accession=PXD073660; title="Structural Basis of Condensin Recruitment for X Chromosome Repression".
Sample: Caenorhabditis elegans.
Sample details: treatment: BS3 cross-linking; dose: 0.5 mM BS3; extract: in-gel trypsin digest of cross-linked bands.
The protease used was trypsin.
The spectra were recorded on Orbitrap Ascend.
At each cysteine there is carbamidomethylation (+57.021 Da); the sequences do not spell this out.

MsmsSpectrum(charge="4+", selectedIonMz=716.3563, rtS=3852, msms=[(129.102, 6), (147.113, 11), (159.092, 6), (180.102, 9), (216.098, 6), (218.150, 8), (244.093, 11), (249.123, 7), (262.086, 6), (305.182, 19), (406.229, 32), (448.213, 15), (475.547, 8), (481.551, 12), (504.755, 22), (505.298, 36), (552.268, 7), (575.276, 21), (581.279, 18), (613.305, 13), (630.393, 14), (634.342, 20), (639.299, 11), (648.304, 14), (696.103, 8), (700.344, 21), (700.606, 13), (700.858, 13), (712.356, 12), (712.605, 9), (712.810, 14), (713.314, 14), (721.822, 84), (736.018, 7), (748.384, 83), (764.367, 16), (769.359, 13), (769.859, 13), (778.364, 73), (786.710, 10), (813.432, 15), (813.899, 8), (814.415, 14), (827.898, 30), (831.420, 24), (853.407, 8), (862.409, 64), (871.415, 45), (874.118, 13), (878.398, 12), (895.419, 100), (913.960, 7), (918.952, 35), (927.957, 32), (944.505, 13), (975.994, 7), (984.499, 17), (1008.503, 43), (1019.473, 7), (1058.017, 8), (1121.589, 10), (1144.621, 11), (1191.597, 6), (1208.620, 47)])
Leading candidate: EFDNKGVRDYAM[Oxidation]IVSLLM[Oxidation]NEVTSAK
Assignment confidence: firm, 99%
Mods: oxidation on M12 and oxidation on M18 | Explained intensity: 82% | Bond coverage: 14 of 24 | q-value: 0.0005 | Neutral mass: 2861.396 Da | Residues whose order the peaks leave open: E1-A11
Peak annotations: [(129.102, "y1-H2O"), (147.113, "y1"), (216.098, "int. NE-CO"), (218.150, "y2"), (244.093, "int. NE"), (249.123, "a2"), (262.086, "int. M[Oxidation]N"), (305.182, "y3"), (406.229, "y4"), (448.213, "y8^2+"), (481.551, "b12^3+"), (504.755, "y9^2+"), (505.298, "y5"), (552.268, "b14^3+"), (581.279, "b15^3+"), (634.342, "y6"), (639.299, "b11-H2O^2+"), (648.304, "b11^2+"), (712.810, "b12-H2O^2+"), (713.314, "b12-NH3^2+"), (721.822, "b12^2+"), (748.384, "y7"), (769.359, "b13-H2O^2+"), (769.859, "b13-H2O^2+ iso1"), (778.364, "b13^2+"), (786.710, "b20^3+"), (827.898, "b14^2+"), (831.420, "y8-CH4SO"), (853.407, "b22^3+"), (862.409, "b15-H2O^2+"), (871.415, "b15^2+"), (878.398, "y8-NH3"), (895.419, "y8"), (918.952, "b16-H2O^2+"), (927.957, "b16^2+"), (944.505, "y9-CH4SO"), (975.994, "b17-NH3^2+"), (984.499, "b17^2+"), (1008.503, "y9"), (1058.017, "b18^2+"), (1121.589, "y10"), (1144.621, "y11-CH4SO"), (1191.597, "y11-NH3"), (1208.620, "y11")]